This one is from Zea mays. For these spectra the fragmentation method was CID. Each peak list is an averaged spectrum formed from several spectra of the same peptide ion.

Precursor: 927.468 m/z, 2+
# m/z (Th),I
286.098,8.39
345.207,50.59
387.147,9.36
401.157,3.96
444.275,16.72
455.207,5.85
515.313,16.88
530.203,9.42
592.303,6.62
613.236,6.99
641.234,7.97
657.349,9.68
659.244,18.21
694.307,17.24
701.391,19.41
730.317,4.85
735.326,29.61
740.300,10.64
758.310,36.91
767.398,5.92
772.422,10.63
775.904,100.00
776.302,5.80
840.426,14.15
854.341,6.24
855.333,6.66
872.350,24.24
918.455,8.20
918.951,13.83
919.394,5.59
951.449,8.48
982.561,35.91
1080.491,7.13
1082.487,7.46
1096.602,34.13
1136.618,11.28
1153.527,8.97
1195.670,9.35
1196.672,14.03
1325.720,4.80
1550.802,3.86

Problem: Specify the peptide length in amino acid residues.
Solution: The peptide has 17 residues.

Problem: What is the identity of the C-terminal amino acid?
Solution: It is lysine (K).

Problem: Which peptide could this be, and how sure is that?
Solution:
1. SSEPEEVNPIAWAVPTK | 99%

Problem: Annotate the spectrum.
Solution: y14^2+ (775.904), y3 (345.207), b7 (758.310), y9 (982.561), y10 (1096.602), b8 (872.350), y6 (701.391), b6 (659.244), y5 (515.313), y4 (444.275), y15^2+ (840.426), p-NH3^2+ (918.951), b7-H2O (740.300), y7 (772.422), b5 (530.203), y11 (1195.670), b11 (1153.527), b3-H2O (286.098), p-H2O^2+ (918.455), b6-H2O (641.234), b10 (1082.487), b8-NH3 (855.333), b8-H2O (854.341), y14-NH3^2+ (767.398), internal PEEV (455.207), a7 (730.317), y14 (1550.802)

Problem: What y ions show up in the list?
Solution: y3, y4, y5, y6, y7, y9, y10, y11, y14 and y15.

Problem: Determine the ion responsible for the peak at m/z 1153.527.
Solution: m/z 1153.527 is b11: the first 11 residues (SSEPEEVNPIA), charge 1+.

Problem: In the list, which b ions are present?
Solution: b5, b6, b7, b8, b10 and b11.